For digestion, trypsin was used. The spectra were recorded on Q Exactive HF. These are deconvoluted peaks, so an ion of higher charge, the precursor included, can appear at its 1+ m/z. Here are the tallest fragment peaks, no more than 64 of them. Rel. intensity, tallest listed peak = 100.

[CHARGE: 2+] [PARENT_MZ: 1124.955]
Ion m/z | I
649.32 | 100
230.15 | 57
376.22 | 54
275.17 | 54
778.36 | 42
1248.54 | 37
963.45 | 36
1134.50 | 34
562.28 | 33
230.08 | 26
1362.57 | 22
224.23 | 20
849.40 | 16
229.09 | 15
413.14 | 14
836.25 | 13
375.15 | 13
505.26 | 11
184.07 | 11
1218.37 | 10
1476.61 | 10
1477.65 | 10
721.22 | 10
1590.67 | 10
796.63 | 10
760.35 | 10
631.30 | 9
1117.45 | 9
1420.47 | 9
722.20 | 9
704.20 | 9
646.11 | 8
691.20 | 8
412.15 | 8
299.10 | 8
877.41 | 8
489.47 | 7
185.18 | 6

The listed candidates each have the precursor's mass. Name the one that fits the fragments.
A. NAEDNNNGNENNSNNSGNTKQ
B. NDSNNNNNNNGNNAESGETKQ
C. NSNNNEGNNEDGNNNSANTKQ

Option B: NDSNNNNNNNGNNAESGETKQ. For the b and y ions, the match counts are 3 for A, 14 for B and 2 for C.

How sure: confident, 99%
Fragment annotation: {"229.09": "int NN", "230.08": "b2", "230.15": "int TK", "275.17": "y2", "299.10": "b3-H2O", "375.15": "int SGET", "376.22": "y3", "413.14": "b4-H2O", "505.26": "y4", "562.28": "y5", "631.30": "y6-H2O", "649.32": "y6", "760.35": "y7-H2O", "778.36": "y7", "849.40": "y8", "963.45": "y9", "1134.50": "y11", "1248.54": "y12", "1362.57": "y13", "1476.61": "y14", "1590.67": "y15"}